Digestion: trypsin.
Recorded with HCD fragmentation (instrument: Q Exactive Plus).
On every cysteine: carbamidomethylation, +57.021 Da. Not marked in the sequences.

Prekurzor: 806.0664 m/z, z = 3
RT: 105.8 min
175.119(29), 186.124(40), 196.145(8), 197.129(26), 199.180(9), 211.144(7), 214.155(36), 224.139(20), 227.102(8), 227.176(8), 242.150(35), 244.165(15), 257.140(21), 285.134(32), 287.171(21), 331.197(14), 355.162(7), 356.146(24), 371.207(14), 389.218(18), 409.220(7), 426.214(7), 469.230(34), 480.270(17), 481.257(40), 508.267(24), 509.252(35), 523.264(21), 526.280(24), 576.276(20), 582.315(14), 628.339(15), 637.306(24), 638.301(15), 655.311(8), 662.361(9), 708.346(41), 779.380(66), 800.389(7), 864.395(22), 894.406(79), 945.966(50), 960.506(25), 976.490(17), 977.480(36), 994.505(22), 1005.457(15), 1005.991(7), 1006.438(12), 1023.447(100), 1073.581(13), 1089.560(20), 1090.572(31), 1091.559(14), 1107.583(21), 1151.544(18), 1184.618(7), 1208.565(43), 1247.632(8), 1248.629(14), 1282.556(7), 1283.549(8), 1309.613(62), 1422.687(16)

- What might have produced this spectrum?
  QLFHPEQ(deam)LITGKEDAANNYAR [90%]

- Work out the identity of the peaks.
  - 175.119: y1
- 186.124: internal-GK
- 199.180: internal-LI-CO
- 214.155: a2
- 224.139: b2-H2O
- 227.102: internal-PE
- 227.176: internal-LI
- 242.150: b2
- 257.140: internal-FH-CO
- 285.134: internal-FH
- 287.171: internal-TGK
- 356.146: internal-PEQ(deam)
- 371.207: b3-H2O
- 389.218: b3
- 409.220: y3
- 469.230: internal-PEQ(deam)L
- 508.267: b4-H2O
- 509.252: b4-NH3
- 523.264: y4
- 526.280: b4
- 576.276: y10++
- 582.315: internal-PEQ(deam)LI
- 637.306: y5
- 655.311: y12++
- 708.346: y6
- 779.380: y7
- 800.389: prec-NH3+++
- 864.395: b7-NH3
- 894.406: y8
- 945.966: y17++
- 976.490: b8-H2O
- 977.480: b8-NH3
- 994.505: b8
- 1023.447: y9
- 1107.583: b9
- 1151.544: y10
- 1208.565: y11
- 1247.632: b11-H2O
- 1248.629: b11-NH3
- 1309.613: y12
- 1422.687: y13

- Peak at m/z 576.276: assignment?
  m/z 576.276 is labelled y10++, which refers to the last 10 residues (KEDAANNYAR), charge 2+.